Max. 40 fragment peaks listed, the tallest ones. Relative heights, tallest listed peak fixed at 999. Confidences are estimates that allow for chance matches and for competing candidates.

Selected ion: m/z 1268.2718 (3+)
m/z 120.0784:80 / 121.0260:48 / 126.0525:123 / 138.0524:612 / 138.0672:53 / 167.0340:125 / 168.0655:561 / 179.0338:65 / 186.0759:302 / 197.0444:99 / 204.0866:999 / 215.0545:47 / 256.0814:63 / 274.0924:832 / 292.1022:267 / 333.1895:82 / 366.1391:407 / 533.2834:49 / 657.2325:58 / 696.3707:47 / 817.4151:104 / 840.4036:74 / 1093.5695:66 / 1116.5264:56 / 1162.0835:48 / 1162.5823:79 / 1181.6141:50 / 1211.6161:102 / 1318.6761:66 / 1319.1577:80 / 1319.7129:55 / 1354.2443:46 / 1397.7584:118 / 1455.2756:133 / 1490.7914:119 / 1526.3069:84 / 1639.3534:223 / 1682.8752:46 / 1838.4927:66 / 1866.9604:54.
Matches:
- FGFSSPEAADSAVDVQAAERPPALC[Carbamidomethyl]LPSDAQGLDSAR (0.60)
Assignments:
120.08,immonium F
333.19,y3
817.42,y8
1116.53,y11
1162.08,y22^2
1162.58,y22^2+i
1211.62,y23^2
1318.68,y25^2

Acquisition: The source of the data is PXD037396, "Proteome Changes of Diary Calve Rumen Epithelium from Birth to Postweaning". The sample was obtained from Bos taurus. Recorded for this sample: strain: Holstein; material: rumen epithelium. Digestion enzyme: trypsin. Note that the data were acquired on Q Exactive HF with HCD fragmentation.